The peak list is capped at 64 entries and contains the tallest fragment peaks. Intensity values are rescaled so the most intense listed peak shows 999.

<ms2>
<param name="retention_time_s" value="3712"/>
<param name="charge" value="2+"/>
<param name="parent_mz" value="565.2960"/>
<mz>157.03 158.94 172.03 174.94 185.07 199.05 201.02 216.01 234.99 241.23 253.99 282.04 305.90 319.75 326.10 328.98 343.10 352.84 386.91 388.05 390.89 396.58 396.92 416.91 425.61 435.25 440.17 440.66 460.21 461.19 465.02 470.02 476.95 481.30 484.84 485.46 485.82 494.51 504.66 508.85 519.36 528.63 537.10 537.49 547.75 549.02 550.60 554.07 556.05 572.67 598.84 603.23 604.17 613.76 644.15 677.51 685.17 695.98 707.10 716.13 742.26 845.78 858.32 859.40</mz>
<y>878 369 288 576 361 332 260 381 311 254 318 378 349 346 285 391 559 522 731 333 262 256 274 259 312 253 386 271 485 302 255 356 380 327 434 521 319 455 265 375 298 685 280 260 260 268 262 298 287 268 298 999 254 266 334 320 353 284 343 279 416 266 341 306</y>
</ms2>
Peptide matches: {"ALSAAITDPDR": "98%"}
Calculated monoisotopic mass: 1128.5775 Da | Bond coverage: 6 of 10 | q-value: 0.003 | Source protein: 3-Demethylubiquinone-9 3-methyltransferase (H16_A1649, Q0KB40) | Order taken from the database: A1-L2, T7-D10
Matched peaks:
mz,ion
174.94,y1 +R
603.23,y5
716.13,y6 +I
858.32,y8 +AA
185.07,b2 +AL
343.10,b4 +SA
326.10,b4-NH3
157.03,a2 or y1-H2O
556.05,prec-H2O++
604.17,y5 13C

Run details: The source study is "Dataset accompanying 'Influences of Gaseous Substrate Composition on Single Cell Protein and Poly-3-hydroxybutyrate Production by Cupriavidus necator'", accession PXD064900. Sampled organism(s): Cupriavidus necator H16. Experimental condition: strain: H16 (ATCC 17699); material: cell pellet; medium: defined minimal medium DSM 55 modified. Protease: trypsin. The measurements were made on Orbitrap Fusion Lumos. The fragment scans are low resolution (about ±0.5 m/z).